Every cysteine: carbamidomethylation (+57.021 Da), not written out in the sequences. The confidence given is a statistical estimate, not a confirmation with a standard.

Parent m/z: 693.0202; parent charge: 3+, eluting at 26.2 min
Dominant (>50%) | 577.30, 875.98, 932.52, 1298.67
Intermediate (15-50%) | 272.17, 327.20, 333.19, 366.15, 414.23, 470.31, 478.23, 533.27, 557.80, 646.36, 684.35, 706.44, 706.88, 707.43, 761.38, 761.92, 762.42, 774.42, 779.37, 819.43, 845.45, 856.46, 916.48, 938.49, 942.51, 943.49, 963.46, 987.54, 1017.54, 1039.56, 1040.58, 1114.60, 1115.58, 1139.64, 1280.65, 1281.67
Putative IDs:
1. AMYADKVPSPTAAQLAEWK (99%)
PTMs: none
Calculated monoisotopic mass: 2076.0350 Da
Mass error: +1.8 ppm
Matched intensity: 44%
Bonds covered: 10 of 18
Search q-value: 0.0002
Source protein: Periplasmic chaperone PpiD (MXAN_2644, Q1D910)
Protein positions: 204-222
Observed mass: 2076.039 Da
Peptide ends: one end was not made by the enzyme
Order not shown by the fragments: A1-Y3, A4-V7, P8-S9, A16-E17, W18-K19
Peak labels:
333.19,y2
366.15,b3
414.23,ADKV internal
478.23,YADK internal
533.27,y4
557.80,y10(2+)
646.36,y5
761.38,b7-H2O
774.42,y6
779.37,b7
845.45,y7
856.46,y16(2+)
916.48,y8
963.46,b9
1017.54,y9
1114.60,y10
1280.65,y12-H2O
1298.67,y12

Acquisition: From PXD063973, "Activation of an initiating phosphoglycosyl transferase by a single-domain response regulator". This one is from Myxococcus xanthus DK 1622. The sample: strain: DK1622 background; material: cells. Peptides were produced with trypsin as the protease. Run on Orbitrap Exploris 480, fragmented with HCD.